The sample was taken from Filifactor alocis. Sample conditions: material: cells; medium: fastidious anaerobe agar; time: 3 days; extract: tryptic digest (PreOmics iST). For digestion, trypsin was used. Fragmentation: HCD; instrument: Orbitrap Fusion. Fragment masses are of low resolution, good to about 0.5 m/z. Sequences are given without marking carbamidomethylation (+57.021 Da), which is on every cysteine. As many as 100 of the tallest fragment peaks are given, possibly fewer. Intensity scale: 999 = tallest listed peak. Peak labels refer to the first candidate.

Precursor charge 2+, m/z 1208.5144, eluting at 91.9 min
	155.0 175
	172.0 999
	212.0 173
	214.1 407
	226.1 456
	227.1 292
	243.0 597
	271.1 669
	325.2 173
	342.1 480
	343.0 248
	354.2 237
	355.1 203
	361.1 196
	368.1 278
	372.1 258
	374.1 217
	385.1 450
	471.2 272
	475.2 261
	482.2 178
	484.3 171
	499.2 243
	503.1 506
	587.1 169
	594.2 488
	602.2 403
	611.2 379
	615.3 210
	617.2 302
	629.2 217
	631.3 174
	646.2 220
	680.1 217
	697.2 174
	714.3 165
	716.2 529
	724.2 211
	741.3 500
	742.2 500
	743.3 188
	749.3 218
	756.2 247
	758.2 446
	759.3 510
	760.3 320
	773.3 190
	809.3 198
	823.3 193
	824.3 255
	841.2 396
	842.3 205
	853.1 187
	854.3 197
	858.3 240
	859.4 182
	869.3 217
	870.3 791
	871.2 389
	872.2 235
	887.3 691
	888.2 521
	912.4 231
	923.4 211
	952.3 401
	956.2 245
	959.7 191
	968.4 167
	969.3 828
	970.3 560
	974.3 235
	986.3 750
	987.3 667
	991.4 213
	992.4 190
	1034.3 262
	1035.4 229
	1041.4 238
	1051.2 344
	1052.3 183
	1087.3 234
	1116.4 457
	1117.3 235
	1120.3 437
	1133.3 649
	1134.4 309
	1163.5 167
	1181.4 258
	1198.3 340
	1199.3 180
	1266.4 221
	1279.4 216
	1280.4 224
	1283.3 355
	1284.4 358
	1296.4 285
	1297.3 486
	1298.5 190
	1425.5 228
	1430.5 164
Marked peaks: b2-NH3 155.0 | b2 172.0 | a3 243.0 | b3 271.1 | y3 361.1 | b4-NH3 368.1 | b4 385.1 | y4 475.2 | b5 482.2 | y5-NH3 587.1 | b6-NH3 594.2 | b6 611.2 | b7-NH3 741.3 | b7 758.2 | b8-H2O 869.3 | b8-NH3 870.3 | b8-NH3 iso1 871.2 | b8 887.3 | b9-H2O 968.4 | b9-NH3 969.3 | b9-NH3 iso1 970.3 | y9-NH3 974.3 | b9 986.3 | y9 991.4 | y10 1120.3 | y11-NH3 1266.4 | y11 1283.3 | y11 iso1 1284.4 | b11 1296.4 | b12 1425.5 | y12 1430.5
Putative peptide: GNVNPEFEVFYEGSNEENQVD
How sure: very high, 99%
Close rivals: none
Theoretical neutral mass: 2415.0139 Da
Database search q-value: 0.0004
Protein's organism: Filifactor alocis
Order taken from the database: G1-N2, G13-E17, Q19-D21